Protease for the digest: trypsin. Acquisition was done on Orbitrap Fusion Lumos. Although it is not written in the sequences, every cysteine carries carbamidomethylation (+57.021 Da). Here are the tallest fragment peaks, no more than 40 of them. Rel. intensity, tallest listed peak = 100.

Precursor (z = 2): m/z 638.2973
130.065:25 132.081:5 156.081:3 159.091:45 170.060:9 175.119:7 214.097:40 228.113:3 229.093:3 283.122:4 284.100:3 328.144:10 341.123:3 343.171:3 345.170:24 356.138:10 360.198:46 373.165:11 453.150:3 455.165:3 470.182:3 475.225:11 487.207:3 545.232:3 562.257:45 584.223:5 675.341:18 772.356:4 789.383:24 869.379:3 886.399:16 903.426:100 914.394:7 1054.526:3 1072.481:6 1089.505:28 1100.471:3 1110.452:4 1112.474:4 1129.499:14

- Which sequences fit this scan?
  WWNNLSDGQR
Confidence: very high, 99%

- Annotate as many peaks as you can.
  159.09 (W immonium); 175.12 (y1); 229.09 (internal NN); 343.17 (y3-NH3); 345.17 (a2); 360.20 (y3); 373.17 (b2); 470.18 (b3-NH3); 475.23 (y4); 487.21 (b3); 545.23 (y5-NH3); 562.26 (y5); 584.22 (b4-NH3); 675.34 (y6); 772.36 (y7-NH3); 789.38 (y7); 886.40 (y8-NH3); 903.43 (y8); 1072.48 (y9-NH3); 1089.51 (y9)

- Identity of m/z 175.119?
  The ion at m/z 175.119 is y1, corresponding to the last residue (R), charge 1+.

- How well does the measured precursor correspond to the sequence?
  Error in ppm: +0.6 (calculated m/z 638.2969).